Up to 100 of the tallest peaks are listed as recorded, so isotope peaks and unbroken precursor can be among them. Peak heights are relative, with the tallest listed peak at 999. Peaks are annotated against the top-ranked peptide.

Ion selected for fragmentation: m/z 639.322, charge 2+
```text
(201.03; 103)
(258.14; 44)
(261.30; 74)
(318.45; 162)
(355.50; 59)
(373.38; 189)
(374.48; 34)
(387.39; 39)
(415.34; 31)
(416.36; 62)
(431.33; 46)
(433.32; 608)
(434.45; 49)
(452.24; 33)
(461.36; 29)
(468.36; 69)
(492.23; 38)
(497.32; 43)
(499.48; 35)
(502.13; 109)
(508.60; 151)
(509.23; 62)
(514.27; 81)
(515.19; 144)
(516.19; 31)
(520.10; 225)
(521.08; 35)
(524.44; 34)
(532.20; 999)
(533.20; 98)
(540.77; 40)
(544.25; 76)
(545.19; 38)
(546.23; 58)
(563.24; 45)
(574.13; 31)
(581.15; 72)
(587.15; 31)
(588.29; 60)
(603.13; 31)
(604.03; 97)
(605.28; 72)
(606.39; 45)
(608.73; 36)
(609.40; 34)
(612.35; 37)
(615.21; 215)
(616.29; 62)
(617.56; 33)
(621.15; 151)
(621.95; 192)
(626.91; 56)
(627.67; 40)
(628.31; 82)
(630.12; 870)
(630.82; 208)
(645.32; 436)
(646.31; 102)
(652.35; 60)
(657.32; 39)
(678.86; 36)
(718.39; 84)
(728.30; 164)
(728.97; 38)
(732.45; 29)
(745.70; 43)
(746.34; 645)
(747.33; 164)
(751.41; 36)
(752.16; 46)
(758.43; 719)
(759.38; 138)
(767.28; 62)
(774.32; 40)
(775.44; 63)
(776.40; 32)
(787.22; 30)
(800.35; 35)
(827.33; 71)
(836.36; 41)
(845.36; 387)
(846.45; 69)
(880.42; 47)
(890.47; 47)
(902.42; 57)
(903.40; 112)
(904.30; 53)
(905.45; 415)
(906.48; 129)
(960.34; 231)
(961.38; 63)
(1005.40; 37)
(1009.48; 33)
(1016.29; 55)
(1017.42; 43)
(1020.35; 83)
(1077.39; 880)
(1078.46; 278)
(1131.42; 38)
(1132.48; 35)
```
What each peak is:
- 433.32: y4
- 532.20: y5 +V
- 645.32: y6 +I
- 758.43: y7 +L
- 905.45: y8 +F
- 1020.35: y9 +D
- 1077.39: y10 +G
- 604.03: y11²⁺ +E
- 201.03: b2 +AE
- 258.14: b3 +G
- 520.10: b5 +DF
- 746.34: b7 +LI
- 845.36: b8 +V
- 960.34: b9 +N[Deamidated]
- 1131.42: b11 +GN
- 514.27: y5-H2O
- 515.19: y5-NH3
- 628.31: y6-NH3
- 502.13: b5-H2O
- 615.21: b6-H2O
- 728.30: b7-H2O
- 827.33: b8-H2O
- 492.23: a5
- 630.12: prec-H2O²⁺
- 434.45: y4+i
- 516.19: y5-NH3+i
- 521.08: b5+i
- 533.20: y5+i
- 616.29: b6-H2O+i
- 646.31: y6+i
- 747.33: b7+i
- 759.38: y7+i
- 846.45: b8+i
- 906.48: y8+i
- 961.38: b9+i
- 1078.46: y10+i
Proposed peptides:
1) AEGDFLIVN[Deamidated]GNK - 99%
Chemical formula: C56H88N14O20 | Intensity explained: 70% | Protein's organism: Bemisia tabaci

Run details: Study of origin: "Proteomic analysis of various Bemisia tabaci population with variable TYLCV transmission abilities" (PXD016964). Origin (species): Bemisia tabaci. Sample details: material: whole adult insects; medium: cotton seedlings. Digested with trypsin. The mass spectrometer was LTQ Orbitrap Velos. Fragment masses are of low resolution, good to about 0.5 m/z.